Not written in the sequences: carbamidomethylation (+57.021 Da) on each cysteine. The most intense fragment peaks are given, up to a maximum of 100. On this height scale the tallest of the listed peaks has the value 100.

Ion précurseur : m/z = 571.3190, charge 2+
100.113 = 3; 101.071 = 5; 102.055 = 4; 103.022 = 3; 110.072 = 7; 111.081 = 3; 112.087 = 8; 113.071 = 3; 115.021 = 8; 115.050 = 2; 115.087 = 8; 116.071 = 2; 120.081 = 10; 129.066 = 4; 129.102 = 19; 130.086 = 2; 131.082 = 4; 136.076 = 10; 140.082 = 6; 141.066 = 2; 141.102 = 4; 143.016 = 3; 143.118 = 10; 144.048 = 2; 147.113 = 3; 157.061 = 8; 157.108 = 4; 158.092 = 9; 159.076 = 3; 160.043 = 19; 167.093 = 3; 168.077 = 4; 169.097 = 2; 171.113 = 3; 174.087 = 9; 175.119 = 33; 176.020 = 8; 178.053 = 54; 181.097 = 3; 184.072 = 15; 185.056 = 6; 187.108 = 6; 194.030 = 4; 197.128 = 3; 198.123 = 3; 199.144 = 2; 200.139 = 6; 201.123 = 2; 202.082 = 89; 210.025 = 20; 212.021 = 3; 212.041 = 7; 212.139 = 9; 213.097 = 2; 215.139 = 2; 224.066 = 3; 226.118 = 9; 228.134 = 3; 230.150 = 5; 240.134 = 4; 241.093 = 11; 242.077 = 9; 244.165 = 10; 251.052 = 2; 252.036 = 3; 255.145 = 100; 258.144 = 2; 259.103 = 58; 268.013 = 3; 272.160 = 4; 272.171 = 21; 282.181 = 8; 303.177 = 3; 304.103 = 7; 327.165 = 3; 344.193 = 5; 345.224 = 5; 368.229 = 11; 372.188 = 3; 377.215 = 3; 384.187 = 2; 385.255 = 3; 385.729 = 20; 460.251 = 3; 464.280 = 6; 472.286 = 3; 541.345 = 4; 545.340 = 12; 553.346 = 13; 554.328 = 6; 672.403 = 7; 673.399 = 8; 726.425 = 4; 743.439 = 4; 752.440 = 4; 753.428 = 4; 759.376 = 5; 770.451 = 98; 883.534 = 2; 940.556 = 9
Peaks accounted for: 770.451 (y7), 202.082 (b2), 259.103 (b3), 175.119 (y1), 385.729 (y7++), 184.072 (b2-H2O), 545.340 (y5), 241.093 (b3-H2O), 143.118 (internal GL-CO), 940.556 (y9), 174.087 (a2), 158.092 (y1-NH3), 242.077 (b3-NH3), 226.118 (internal PQ), 673.399 (y6), 112.087 (imm. R-NH3), 185.056 (b2-NH3), 344.193 (a4), 101.071 (imm. Q), 272.160 (internal GTL), 131.082 (internal GT-CO), 240.134 (internal SGL-H2O), 157.108 (y1-H2O), 752.440 (y7-H2O), 753.428 (y7-NH3), 159.076 (internal GT), 377.215 (y7-NH3++), 372.188 (b4), 171.113 (internal GL), 197.128 (internal TL-H2O), 198.123 (internal PQ-CO), 141.066 (internal GT-H2O), 215.139 (internal TL), 258.144 (internal SGL), 384.187 (internal PQGT), 883.534 (y8)
Rank 1: NSGLPQGTLVR [firm, 99%]
PTMs: none | Molecular formula: C48H84N16O16 | Monoisotopic mass: 1140.6251 Da | Cleavages seen: 6 of 10 | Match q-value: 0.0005

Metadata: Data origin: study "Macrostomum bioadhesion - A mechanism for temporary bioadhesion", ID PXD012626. Sample species: Macrostomum lignano. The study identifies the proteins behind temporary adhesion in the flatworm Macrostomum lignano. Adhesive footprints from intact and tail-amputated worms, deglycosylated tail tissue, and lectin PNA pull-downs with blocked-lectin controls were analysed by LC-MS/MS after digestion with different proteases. Sample details: strain: DV1; material: adhesive footprints. Protein digestion was performed with trypsin. Note that the data were acquired on Q Exactive with HCD fragmentation.